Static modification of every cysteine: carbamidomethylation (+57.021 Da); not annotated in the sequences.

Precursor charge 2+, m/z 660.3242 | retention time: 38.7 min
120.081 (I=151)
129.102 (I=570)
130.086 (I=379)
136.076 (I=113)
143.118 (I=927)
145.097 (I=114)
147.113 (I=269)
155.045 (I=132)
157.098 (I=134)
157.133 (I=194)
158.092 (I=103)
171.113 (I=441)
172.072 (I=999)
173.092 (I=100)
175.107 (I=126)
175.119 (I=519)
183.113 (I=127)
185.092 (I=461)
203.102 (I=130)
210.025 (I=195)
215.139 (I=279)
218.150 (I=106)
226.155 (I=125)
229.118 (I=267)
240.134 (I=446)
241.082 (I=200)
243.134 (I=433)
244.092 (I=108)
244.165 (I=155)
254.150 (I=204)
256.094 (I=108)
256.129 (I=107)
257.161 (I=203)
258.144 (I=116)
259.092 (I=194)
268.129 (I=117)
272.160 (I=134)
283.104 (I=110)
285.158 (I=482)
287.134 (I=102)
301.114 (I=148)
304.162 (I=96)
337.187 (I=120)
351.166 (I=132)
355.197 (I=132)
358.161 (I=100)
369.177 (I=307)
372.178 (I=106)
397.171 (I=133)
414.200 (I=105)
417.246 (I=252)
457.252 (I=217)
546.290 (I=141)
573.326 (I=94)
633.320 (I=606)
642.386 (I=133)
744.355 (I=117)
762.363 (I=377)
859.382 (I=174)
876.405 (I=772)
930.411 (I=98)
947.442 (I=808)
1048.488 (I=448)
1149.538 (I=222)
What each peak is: 175.119: y1, 304.162: y2, 417.246: y3, 546.290: y4, 633.320: y5, 762.363: y6, 876.405: y7, 947.442: y8, 1048.488: y9, 1149.538: y10, 171.113: b2, 272.160: b3, 158.092: y1-NH3, 287.134: y2-NH3, 744.355: y6-H2O, 859.382: y7-NH3, 930.411: y8-NH3, 254.150: b3-H2O, 355.197: b4-H2O, 143.118: a2, 244.165: a3, 145.097: internal TA-CO, 173.092: internal TA, 175.107: internal TT-CO, 185.092: internal TT-H2O, 203.102: internal TT, 215.139: internal LT, 243.134: internal EL, 244.092: internal NE, 372.178: internal ELE
Proposed peptide: GLTTANESELER, secure, 99%
Modifications: none
Formula: C53H90N16O23
Mass error: -2.0 ppm
Explained intensity: 54%
From protein: FAD:protein FMN transferase (TDE_2614, Q73JG1)
Organism: Treponema denticola
Precursor neutral mass: 1318.634 Da
Stretches of unproven order: G1-L2

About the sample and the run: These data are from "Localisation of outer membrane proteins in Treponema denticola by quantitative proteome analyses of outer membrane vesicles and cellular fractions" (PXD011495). Sampled organism(s): Treponema denticola ATCC 35405. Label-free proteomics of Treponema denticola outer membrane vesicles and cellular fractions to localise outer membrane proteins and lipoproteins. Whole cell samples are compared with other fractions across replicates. Sample conditions: strain: ATCC 35405. Digest: trypsin. The mass spectrometer was Q Exactive.